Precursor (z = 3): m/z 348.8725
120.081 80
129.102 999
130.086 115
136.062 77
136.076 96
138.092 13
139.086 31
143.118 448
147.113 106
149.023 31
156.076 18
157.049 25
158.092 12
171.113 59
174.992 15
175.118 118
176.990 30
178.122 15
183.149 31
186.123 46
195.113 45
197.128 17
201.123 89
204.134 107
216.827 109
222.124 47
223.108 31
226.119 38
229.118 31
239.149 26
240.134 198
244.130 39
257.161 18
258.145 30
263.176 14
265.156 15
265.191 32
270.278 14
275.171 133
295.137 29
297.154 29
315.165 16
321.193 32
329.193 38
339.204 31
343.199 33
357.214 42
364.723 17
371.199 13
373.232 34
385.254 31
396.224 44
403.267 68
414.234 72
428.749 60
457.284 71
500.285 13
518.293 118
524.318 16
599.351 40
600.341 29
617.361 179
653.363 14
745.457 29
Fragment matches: y1 = 147.113 | y2 = 204.134 | y3 = 275.171 | y3 2+ = 138.092 | y4 = 403.267 | y5 = 518.293 | y6 = 617.361 | y7 = 745.457 | y7 2+ = 373.232 | b2 = 171.113 | y1-H2O = 129.102 | y1-NH3 = 130.086 | y2-H2O = 186.123 | y3-H2O = 257.161 | y3-NH3 = 258.145 | y4-H2O = 385.254 | y5-H2O = 500.285 | y6-H2O = 599.351 | y7-NH3 2+ = 364.723 | y8-H2O 2+ = 428.749 | a2 = 143.118 | parent-NH3 3+ = 343.199 | int. DKA = 315.165 | int. VEK-H2O = 339.204 | int. VEK = 357.214 | int. VDKA = 414.234
Best hit: AVEKVDKAGK (very high)
Precursor neutral mass: 1043.596 Da

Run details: Proteolysis: trypsin. For these measurements the instrument was Q Exactive and fragmentation was done by HCD.